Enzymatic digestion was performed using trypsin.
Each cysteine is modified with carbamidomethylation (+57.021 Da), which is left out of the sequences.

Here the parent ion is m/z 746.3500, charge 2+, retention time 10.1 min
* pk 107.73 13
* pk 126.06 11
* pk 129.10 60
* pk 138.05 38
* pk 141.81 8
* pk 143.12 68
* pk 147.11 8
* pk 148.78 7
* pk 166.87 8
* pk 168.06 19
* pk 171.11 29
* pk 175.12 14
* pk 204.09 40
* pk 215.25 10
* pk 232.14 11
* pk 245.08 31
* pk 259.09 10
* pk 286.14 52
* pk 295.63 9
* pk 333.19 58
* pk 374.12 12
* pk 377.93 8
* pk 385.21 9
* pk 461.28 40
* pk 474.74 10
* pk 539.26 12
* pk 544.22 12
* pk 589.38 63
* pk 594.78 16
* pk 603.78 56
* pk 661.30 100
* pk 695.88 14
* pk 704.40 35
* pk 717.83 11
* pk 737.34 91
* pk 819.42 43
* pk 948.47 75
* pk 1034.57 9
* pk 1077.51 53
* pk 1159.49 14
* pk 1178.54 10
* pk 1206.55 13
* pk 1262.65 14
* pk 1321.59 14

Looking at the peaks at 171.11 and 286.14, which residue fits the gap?
Observed difference: 115.03. Matching residue: aspartate (D). Residue mass: 115.03.

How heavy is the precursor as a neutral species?
1490.685 Da [(m/z − 1.00728) × 2].

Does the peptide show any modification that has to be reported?
None to report.

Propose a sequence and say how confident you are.
#1 GLDEEEDDKKTGR | 99%

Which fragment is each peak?
143.12  a2
171.11  b2
175.12  y1
232.14  y2
245.08  DE internal
259.09  EE internal
286.14  b3
333.19  y3
374.12  DEE internal
461.28  y4
474.74  y8++
539.26  y9++
544.22  b5
589.38  y5
594.78  y10-H2O++
603.78  y10++
661.30  y11++
704.40  y6
717.83  y12++
737.34  prec-H2O++
819.42  y7
948.47  y8
1077.51  y9
1159.49  b10
1206.55  y10
1321.59  y11

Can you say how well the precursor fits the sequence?
Expected m/z 746.3497; deviation +0.4 ppm.

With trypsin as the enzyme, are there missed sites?
2, C-terminal to K9 and K10.

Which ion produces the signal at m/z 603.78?
m/z 603.78: y10++, the last 10 residues (EEEDDKKTGR), charge 2+.

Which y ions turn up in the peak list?
y1, y2, y3, y4, y5, y6, y7, y8, y9, y10, y11 and y12.